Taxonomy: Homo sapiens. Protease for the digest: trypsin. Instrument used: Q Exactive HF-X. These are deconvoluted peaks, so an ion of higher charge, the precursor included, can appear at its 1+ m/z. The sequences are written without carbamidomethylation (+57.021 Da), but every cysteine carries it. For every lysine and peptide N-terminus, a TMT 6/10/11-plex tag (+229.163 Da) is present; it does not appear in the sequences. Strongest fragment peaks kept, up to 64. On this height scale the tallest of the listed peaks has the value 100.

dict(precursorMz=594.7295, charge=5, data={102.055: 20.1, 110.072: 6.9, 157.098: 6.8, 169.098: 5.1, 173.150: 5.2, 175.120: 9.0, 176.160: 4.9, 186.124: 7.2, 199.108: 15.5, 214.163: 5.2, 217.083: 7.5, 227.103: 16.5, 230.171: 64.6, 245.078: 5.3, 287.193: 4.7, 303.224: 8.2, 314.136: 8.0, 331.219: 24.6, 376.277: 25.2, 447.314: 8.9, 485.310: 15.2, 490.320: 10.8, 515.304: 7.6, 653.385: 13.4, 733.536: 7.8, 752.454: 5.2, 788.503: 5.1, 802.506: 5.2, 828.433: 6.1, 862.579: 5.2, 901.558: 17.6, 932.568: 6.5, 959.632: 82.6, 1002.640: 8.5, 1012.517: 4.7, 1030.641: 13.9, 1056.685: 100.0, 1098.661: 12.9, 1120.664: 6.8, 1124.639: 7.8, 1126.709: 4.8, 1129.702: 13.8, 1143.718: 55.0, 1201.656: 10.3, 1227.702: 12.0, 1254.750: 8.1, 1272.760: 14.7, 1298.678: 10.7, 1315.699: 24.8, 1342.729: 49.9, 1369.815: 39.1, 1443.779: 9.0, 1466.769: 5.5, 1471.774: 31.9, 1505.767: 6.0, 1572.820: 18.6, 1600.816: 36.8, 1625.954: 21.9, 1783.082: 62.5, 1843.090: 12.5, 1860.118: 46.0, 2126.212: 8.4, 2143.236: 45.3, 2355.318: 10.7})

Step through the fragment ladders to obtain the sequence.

The precursor sits at m/z 594.7295 with charge 5+, so the neutral mass is 2968.611 Da.

From a start of water plus a proton (19.018), the y ions read from the C-terminal end:
y1 376.277: +357.259 = K(+229.16)
y2 733.536: +357.259 = K(+229.16)
y3 862.579: +129.043 = E
y4 959.632: +97.053 = P
y5 1056.685: +97.053 = P
y6 1143.718: +87.033 = S
y7 1272.760: +129.042 = E
y8 1369.815: +97.055 = P
Spacing between the final y ion and MH+: 1599.80 = a stretch of undetermined residues

b ladder from the N-terminus, baseline proton = 1.007:
b1 331.219: +330.212 = T with the terminal +229.16
b3 515.304: +184.085 = a gap that fits P + S (order open)
b? 1098.661: +583.357 = a stretch of undetermined residues
b? 1227.702: +129.041 = E
b? 1342.729: +115.027 = D
b? 1471.774: +129.045 = E
b? 1600.816: +129.042 = E

These steps get as far as T{184.085}{583.357}EDEEPESPPEKK, leaving the gaps open.

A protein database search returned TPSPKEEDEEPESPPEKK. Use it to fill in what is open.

PS accounts for the 184.085 gap (calc. 184.085).
PK(tmt)E accounts for the 583.357 gap (calc. 583.353).
Whole peptide: calculated 2968.605 Da, measured 2968.611.

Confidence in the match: 99%
Peak annotations:
1056.685,y5
959.632,y4
230.171,intact tag
1143.718,y6
1342.729,b8
1369.815,y8
1600.816,b10
1471.774,b9
376.277,y1
331.219,b1
102.055,E immonium
1572.820,a10
227.103,internal EP
199.108,internal EP-28
485.310,b5^2
1272.760,y7
1098.661,b6
1227.702,b7
1443.779,a9
303.224,a1
1254.750,y7-18
314.136,internal PES
733.536,y2
515.304,b3
217.083,internal ES
828.433,internal PKEED
245.078,internal ED
862.579,y3